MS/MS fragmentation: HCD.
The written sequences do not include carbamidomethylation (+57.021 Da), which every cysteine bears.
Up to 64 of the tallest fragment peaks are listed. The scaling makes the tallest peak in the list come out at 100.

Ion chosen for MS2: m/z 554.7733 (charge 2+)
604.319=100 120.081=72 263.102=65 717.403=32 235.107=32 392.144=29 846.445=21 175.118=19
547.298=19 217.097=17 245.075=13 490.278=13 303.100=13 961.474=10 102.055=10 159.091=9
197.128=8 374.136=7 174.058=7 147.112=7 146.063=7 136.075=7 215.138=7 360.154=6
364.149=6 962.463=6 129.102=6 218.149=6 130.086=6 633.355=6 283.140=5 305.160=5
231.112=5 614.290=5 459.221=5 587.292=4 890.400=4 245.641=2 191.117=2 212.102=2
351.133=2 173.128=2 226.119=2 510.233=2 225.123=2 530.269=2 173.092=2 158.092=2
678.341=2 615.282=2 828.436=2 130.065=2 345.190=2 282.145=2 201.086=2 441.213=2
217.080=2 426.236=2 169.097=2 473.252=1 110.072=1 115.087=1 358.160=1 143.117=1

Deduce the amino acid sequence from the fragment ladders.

Taking the precursor at m/z 554.7733 with its charge of 2+, we get a neutral mass of 1107.532 Da.

The y series is read from the C-terminus and starts from water plus a proton (19.018):
y1 175.118: +156.100 = R
y? 490.278: +315.160 = an open gap
y? 547.298: +57.020 = G
y? 604.319: +57.021 = G
y? 717.403: +113.084 = L/I
y? 846.445: +129.042 = E
y? 961.474: +115.029 = D
How far from the last y ion to MH+? 147.07 = F

Here is the b series, read from the N-terminus and starting from a proton (1.007):
b2 263.102: +262.095 = possibly D + F, or M + M (order not shown)
b3 392.144: +129.042 = E

Putting the steps together: FDELGG(315.160 Da)R. This is not a full sequence. L is written for L/I.

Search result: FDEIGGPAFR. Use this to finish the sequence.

Gap 315.160 -> PAF (315.158)
Whole peptide: calculated 1107.535 Da, measured 1107.532.

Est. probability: 99%
Ions assigned: y1 175.12, y4 490.28, y5 547.30, y6 604.32, y7 717.40, y8 846.45, y9 961.47, b2 263.10, b3 392.14, y1-NH3 158.09, y2-NH3 305.16, y4-NH3 473.25, y5-NH3 530.27, y6-NH3 587.29, y8-H2O 828.44, b3-H2O 374.14, a2 235.11, a3 364.15, int(PA) 169.10, int(GGP) 212.10, int(DE-CO) 217.08, int(GPA) 226.12, int(DE) 245.08, int(GGPA) 283.14, int(DEI) 358.16, E immonium 102.06, F immonium 120.08